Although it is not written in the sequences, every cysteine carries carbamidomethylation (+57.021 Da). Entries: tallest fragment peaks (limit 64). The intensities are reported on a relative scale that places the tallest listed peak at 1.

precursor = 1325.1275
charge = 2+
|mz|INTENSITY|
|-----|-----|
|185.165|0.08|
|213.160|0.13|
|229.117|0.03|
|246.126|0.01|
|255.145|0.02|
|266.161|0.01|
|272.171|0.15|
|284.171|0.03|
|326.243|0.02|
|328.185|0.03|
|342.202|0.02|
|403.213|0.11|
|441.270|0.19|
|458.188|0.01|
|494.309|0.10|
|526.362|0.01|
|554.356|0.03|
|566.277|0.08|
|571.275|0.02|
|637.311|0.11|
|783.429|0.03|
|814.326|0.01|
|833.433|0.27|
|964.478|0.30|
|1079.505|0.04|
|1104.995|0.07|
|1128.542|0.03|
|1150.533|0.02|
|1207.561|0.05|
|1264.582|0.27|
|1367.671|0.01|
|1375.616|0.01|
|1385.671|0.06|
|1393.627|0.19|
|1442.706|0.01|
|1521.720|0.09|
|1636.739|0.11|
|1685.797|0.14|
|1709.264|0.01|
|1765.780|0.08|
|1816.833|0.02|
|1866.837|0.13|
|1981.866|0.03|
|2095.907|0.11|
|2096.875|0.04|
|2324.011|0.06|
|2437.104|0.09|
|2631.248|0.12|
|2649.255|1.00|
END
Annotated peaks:
185.17,a2+
213.16,b2+
229.12,int(LD)
255.15,y2-NH3+
272.17,y2+
326.24,b3+
328.19,int(VLD)
342.20,int(LDI)
403.21,y3+
441.27,b4+
458.19,int(DIND)
526.36,a5+
554.36,b5+
566.28,y4+
637.31,y5+
783.43,b7+
833.43,y7+
964.48,y8+
1079.51,y9+
1105.00,y20++
1128.54,b10+
1150.53,y10+
1207.56,y11+
1264.58,y12+
1367.67,b12-H2O+
1375.62,y13-H2O+
1385.67,b12+
1393.63,y13+
1442.71,b13+
1521.72,y14+
1636.74,y15+
1685.80,b16+
1765.78,y16+
1816.83,b17+
1866.84,y17+
1981.87,y18+
2095.91,y19+
2324.01,y21+
2437.10,y22+
2649.26,precursor+
First choice: IVLDINDTEDKEGGADMPVAYMPR
How sure: 0.99
Precursor error: -2.2 ppm
Share of listed intensity explained: 92%
Bonds covered: 20 of 23
Protein: Exosome complex component Rrp41 (ecx1, A0A060HEZ9)
Location: 168-191
Protein's organism: Nitrososphaera viennensis
Neutral mass: 2648.240 Da
Residues whose order the peaks leave open: I1-V2, P18-V19, P23-R24

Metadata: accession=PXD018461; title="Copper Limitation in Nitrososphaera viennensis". Organism of origin: Nitrososphaera viennensis EN76. Conditions of this sample: strain: EN76; material: cells; treatment: copper limitation (TETA chelator); time: 13 days; extract: TRIzol protein extract. Digestion was done with trypsin. The peptides were measured on Q Exactive Plus. Charge deconvolution was applied to those fragments whose charge was readable.